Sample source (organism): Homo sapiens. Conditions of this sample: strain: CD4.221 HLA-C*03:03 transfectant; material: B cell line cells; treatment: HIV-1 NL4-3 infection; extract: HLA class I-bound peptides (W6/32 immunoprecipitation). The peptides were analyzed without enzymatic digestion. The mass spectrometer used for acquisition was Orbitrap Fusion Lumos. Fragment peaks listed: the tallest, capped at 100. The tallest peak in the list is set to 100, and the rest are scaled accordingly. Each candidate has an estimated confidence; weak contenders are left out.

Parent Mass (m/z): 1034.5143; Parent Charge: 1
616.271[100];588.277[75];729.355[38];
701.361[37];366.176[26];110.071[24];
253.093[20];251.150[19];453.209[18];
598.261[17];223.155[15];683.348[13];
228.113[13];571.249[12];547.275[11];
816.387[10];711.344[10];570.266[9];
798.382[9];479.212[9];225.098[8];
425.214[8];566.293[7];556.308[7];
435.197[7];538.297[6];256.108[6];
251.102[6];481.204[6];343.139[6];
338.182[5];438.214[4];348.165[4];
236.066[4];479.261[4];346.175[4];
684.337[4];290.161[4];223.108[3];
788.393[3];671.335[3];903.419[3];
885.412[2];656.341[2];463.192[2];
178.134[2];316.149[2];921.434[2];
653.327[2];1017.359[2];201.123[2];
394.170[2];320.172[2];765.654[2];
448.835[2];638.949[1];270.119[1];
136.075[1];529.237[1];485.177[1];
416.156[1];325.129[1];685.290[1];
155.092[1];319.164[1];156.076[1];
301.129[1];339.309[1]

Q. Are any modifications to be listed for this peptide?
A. No reportable modification.

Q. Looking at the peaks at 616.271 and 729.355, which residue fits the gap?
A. The difference is 113.084, which corresponds to leucine or isoleucine (L/I), residue mass 113.084.

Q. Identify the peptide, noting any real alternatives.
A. YSLDHISSL - 99%

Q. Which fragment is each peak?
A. 556.31 -> y5+ | 671.34 -> y6+ | 251.10 -> b2+ | 479.21 -> b4+ | 616.27 -> b5+ | 729.36 -> b6+ | 816.39 -> b7+ | 903.42 -> b8+ | 201.12 -> y2-H2O+ | 538.30 -> y5-H2O+ | 653.33 -> y6-H2O+ | 598.26 -> b5-H2O+ | 711.34 -> b6-H2O+ | 798.38 -> b7-H2O+ | 885.41 -> b8-H2O+ | 223.11 -> a2+ | 588.28 -> a5+ | 701.36 -> a6+ | 788.39 -> a7+ | 316.15 -> internal SLD | 320.17 -> internal HIS-H2O | 338.18 -> internal HIS | 366.18 -> internal LDH | 425.21 -> internal HISS | 453.21 -> internal SLDH | 479.26 -> internal LDHI | 110.07 -> H immonium | 136.08 -> Y immonium

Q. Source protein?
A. Nuclear pore complex protein Nup160 (NUP160, Q12769), residues 381 to 389.

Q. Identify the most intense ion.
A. m/z 616.271 represents b5+, namely the first 5 residues (YSLDH), charge 1+.

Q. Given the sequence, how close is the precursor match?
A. The error is -1.0 ppm relative to the theoretical m/z of 1034.5153.